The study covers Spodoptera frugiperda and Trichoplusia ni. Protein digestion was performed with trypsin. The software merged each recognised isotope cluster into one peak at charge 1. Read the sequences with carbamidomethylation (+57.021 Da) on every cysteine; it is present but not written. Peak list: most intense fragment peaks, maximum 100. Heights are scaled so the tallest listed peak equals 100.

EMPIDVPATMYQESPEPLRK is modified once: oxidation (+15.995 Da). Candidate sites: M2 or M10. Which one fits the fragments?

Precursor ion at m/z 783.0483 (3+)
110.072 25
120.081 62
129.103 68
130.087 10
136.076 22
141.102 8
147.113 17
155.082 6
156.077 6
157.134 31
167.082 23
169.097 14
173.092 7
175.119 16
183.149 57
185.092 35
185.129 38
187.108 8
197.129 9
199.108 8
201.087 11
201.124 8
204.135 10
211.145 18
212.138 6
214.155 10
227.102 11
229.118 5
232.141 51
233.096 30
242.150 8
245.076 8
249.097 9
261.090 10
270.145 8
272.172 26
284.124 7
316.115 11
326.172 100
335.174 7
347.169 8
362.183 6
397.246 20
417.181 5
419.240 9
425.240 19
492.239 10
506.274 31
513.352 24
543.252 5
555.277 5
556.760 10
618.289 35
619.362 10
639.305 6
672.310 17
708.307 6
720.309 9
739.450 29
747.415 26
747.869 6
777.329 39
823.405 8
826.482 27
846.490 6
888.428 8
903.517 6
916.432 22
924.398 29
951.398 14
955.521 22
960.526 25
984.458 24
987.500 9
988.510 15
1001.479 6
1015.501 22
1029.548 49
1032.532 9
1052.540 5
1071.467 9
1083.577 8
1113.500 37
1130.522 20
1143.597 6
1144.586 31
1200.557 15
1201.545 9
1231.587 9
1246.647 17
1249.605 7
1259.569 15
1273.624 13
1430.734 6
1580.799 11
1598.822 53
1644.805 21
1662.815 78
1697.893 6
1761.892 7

Compatible with b2 at 261.090, y14 at 1662.815 and y15 at 1761.892: M10. Not compatible: M2. The modification lies on M10, hence EMPIDVPATM(+15.99)YQESPEPLRK.

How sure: 0.99
Annotation: y1-H2O (129.103), y1-NH3 (130.087), immonium Y (136.076), y1 (147.113), a2 (233.096), b2 (261.090), y4 (513.352), y6 (739.450), y12^2 (747.869), y14-NH3^2 (823.405), y7 (826.482), y8 (955.521), y9 (1083.577), b11-CH4SO (1200.557), y10 (1246.647), y12-CH4SO (1430.734), y14-CH4SO (1598.822), y14-H2O (1644.805), y14 (1662.815), y15-CH4SO (1697.893), y15 (1761.892)